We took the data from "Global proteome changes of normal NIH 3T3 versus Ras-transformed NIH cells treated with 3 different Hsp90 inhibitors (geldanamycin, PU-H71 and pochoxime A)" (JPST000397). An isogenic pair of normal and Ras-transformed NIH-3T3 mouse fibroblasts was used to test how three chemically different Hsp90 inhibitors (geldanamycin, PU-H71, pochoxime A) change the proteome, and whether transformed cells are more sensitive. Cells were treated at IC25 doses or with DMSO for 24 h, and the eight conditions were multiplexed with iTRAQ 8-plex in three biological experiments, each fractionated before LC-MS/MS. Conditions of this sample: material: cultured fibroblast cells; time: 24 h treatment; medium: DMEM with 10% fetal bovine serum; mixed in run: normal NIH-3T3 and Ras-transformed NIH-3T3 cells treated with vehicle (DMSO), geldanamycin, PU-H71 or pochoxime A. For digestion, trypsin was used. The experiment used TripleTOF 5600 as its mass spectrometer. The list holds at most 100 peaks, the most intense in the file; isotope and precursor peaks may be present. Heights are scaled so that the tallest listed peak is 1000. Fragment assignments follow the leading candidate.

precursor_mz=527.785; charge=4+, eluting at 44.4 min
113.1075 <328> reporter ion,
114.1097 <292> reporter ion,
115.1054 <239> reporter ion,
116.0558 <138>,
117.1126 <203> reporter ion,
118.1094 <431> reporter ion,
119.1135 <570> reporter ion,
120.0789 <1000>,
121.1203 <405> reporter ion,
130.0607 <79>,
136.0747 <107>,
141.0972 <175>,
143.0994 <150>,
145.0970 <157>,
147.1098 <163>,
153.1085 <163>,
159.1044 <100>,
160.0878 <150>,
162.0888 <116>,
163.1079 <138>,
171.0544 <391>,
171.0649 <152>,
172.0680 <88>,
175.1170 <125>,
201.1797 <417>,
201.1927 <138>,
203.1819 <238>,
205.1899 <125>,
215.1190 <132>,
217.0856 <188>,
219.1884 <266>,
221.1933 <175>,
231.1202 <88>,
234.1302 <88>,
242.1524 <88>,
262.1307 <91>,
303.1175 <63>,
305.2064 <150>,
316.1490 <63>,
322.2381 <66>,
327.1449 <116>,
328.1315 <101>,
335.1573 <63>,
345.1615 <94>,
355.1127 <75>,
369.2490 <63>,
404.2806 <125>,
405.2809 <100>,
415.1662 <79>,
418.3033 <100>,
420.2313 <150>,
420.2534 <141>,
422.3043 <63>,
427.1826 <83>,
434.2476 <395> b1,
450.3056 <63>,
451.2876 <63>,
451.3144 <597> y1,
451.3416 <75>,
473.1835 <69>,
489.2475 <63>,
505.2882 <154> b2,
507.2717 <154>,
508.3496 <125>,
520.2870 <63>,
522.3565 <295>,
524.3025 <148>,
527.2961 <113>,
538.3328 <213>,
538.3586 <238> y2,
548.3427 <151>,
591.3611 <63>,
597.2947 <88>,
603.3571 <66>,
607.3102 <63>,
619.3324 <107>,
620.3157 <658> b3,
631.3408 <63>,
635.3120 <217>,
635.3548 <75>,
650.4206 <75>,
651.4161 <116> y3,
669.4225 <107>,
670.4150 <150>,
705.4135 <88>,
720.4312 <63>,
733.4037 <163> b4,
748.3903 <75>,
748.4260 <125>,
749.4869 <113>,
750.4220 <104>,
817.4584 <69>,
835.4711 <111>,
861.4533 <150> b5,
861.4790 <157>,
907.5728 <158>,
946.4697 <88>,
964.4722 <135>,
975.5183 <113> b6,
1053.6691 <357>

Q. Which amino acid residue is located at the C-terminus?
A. That is lysine (K).

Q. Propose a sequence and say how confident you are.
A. (+304.21)-EADIQNFTSFISK(+304.21)
P(correct): 90%

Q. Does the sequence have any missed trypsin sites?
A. None were missed.